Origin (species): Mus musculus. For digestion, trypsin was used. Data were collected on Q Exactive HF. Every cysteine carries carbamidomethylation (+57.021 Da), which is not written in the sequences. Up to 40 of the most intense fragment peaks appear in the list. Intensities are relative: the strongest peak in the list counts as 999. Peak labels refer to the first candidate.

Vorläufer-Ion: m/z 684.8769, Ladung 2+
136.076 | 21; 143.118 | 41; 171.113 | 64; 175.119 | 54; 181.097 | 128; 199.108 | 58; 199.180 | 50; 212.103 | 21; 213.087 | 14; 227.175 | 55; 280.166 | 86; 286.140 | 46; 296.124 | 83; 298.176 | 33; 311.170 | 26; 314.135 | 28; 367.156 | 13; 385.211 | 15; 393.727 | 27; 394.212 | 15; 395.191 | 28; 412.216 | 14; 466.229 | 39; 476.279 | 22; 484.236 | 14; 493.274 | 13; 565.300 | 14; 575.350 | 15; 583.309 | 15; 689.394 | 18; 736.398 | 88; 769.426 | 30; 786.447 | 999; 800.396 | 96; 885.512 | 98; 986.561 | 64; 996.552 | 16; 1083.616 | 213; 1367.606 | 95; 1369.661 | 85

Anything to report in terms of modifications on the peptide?
No modification to report.

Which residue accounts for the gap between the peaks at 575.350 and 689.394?
Difference 114.044, in line with asparagine (N) (residue mass 114.043).

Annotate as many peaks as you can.
| m/z | ion |
|---|---|
| 175.119 | y1+ |
| 476.279 | y4+ |
| 575.350 | y5+ |
| 689.394 | y6+ |
| 786.447 | y7+ |
| 393.727 | y7++ |
| 885.512 | y8+ |
| 986.561 | y9+ |
| 1083.616 | y10+ |
| 171.113 | b2+ |
| 286.140 | b3+ |
| 484.236 | b5+ |
| 583.309 | b6+ |
| 769.426 | y7-NH3+ |
| 385.211 | y7-NH3++ |
| 466.229 | b5-H2O+ |
| 565.300 | b6-H2O+ |
| 143.118 | a2+ |
| 181.097 | int(PT-H2O) |
| 199.108 | int(PT) |
| 212.103 | int(PN) |
| 213.087 | int(DP) |
| 280.166 | int(PTV-H2O) |
| 296.124 | int(DPT-H2O) |
| 298.176 | int(PTV) |
| 311.170 | int(VPN) |
| 314.135 | int(DPT) |
| 412.216 | int(TVPN) |

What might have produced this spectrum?
1. VADPTVPNVTVTR (very high)

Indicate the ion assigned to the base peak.
The ion y7+ gives the peak at m/z 786.447; it corresponds to the last 7 residues (PNVTVTR), charge 1+.